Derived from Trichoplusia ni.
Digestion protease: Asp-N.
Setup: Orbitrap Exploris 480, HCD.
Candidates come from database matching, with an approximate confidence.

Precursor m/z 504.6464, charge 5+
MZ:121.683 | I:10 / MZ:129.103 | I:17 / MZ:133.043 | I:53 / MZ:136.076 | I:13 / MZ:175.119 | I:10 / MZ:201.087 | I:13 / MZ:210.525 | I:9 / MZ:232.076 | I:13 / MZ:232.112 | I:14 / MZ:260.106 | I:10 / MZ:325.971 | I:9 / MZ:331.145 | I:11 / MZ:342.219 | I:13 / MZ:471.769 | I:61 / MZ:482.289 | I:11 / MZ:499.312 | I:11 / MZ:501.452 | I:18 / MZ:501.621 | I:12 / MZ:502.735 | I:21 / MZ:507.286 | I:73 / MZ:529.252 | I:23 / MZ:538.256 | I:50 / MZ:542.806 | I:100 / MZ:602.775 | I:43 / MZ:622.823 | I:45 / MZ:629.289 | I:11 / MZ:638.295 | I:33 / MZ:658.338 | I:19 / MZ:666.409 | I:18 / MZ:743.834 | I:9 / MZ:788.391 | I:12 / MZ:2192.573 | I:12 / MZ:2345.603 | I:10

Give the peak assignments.
y1: 175.119
y4: 499.312
y6 2+: 342.219
y8 2+: 471.769
y9 2+: 507.286
y10 2+: 542.806
y11 2+: 622.823
y12 2+: 658.338
b7: 788.391
b9 2+: 502.735
b10 2+: 538.256
b11 2+: 602.775
b12 2+: 638.295
y4-NH3: 482.289
y6-NH3: 666.409
b10-H2O 2+: 529.252
b12-H2O 2+: 629.289
internal AE: 201.087
internal AC[Carbamidomethyl]: 232.076
internal C[Carbamidomethyl]V-CO: 232.112
internal C[Carbamidomethyl]V: 260.106
internal AC[Carbamidomethyl]V: 331.145
Imm-C(cam): 133.043

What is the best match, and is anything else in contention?
DKRSTAESEAEAC[Carbamidomethyl]AAC[Carbamidomethyl]VALPARR, 99%

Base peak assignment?
That's y10 2+ at m/z 542.806, in other words the last 10 residues (AACVALPARR), charge 2+.

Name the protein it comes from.
Dedicator of cytokinesis protein 1 isoform X1 (LOC113495489, A0A7E5VP45), residues 552 to 574.